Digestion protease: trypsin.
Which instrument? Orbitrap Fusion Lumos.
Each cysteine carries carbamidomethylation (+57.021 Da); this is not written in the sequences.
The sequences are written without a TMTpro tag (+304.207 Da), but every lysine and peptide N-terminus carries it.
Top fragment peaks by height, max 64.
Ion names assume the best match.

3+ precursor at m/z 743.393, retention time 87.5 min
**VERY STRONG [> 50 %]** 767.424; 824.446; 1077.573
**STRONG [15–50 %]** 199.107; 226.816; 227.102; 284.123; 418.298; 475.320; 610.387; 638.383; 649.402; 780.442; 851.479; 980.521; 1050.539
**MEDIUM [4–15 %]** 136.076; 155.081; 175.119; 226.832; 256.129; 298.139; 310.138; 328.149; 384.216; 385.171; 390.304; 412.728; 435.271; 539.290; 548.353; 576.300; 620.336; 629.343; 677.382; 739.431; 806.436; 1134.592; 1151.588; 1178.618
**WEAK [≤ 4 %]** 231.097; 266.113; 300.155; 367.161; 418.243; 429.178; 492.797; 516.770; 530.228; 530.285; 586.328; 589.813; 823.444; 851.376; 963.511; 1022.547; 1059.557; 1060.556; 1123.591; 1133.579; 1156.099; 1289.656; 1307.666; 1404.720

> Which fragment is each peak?
175.119 y1 | 435.271 y3 | 548.353 y4 | 649.402 y5 | 780.442 y6 | 851.479 y7 | 980.521 y8 | 1077.573 y9 | 539.290 y9(2+) | 1178.618 y10 | 589.813 y10(2+) | 1307.666 y11 | 1404.720 y12 | 418.298 b1 | 475.320 b2 | 638.383 b3 | 767.424 b4 | 824.446 b5 | 1050.539 b7 | 1151.588 b8 | 418.243 y3-NH3 | 1059.557 y9-H2O | 1060.556 y9-NH3 | 530.285 y9-H2O(2+) | 1289.656 y11-H2O | 806.436 b5-H2O | 1133.579 b8-H2O | 390.304 a1 | 610.387 a3 | 739.431 a4 | 1022.547 a7 | 1123.591 a8 | 155.081 internal GP | 199.107 internal TP | 227.102 internal PE | 231.097 internal ET | 266.113 internal EGP-H2O | 284.123 internal EGP | 298.139 internal PEA | 310.138 internal PET-H2O | 328.149 internal PET | 385.171 internal GPET | 429.178 internal PEAM | 530.228 internal PEAMT | 136.076 Y immonium | 1134.592 b8-H2O+i

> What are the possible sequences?
LGYEGPETPEAMTLFIR
Estimated confidence: 0.99
Not ruled out: none in contention

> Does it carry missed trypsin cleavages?
Count: 0.

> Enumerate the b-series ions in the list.
b1, b2, b3, b4, b5, b7 and b8.

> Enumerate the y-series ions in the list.
y1, y3, y4, y5, y6, y7, y8, y9, y10, y11 and y12.

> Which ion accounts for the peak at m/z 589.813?
The peak at m/z 589.813 belongs to y10(2+), i.e. the last 10 residues (TPEAMTLFIR), charge 2+.